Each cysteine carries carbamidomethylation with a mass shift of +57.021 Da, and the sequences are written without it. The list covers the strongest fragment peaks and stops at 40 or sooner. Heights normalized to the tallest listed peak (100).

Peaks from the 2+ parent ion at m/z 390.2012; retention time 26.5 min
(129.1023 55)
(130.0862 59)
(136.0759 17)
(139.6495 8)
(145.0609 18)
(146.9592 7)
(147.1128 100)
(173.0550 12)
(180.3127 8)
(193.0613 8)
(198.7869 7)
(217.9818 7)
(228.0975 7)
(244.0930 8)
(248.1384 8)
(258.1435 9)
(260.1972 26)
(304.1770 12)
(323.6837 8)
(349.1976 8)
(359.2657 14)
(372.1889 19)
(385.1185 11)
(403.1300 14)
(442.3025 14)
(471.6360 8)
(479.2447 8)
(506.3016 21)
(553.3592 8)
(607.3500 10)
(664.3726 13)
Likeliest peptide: DGTM(ox)VLK
Chance of being right: 0.99
Modified residues: oxidation on M4; Chemical formula: C32H58N8O12S; Calculated mass: 778.3895 Da; Precursor error: -2.1 ppm; Intensity explained: 70%; Cleavages seen: 6 of 6; Observed mass: 778.388 Da
What each peak is: 129.1023 -> y1-H2O, 130.0862 -> y1-NH3, 145.0609 -> a2, 147.1128 -> y1, 173.0550 -> b2, 260.1972 -> y2, 304.1770 -> y5^2, 323.6837 -> y6-H2O^2, 359.2657 -> y3, 403.1300 -> b4-H2O, 442.3025 -> y4-CH4SO, 506.3016 -> y4, 607.3500 -> y5, 664.3726 -> y6

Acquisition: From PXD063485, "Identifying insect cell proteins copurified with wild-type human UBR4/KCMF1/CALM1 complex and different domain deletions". Taxonomy: Trichoplusia ni. Sample conditions: strain: High Five cells; material: purified recombinant human UBR4/KCMF1/CALM1 complex with copurified insect proteins; extract: HisTrap affinity and size-exclusion purification. Cleavage enzyme: trypsin. Note that the data were acquired on Orbitrap Exploris 480 with HCD fragmentation.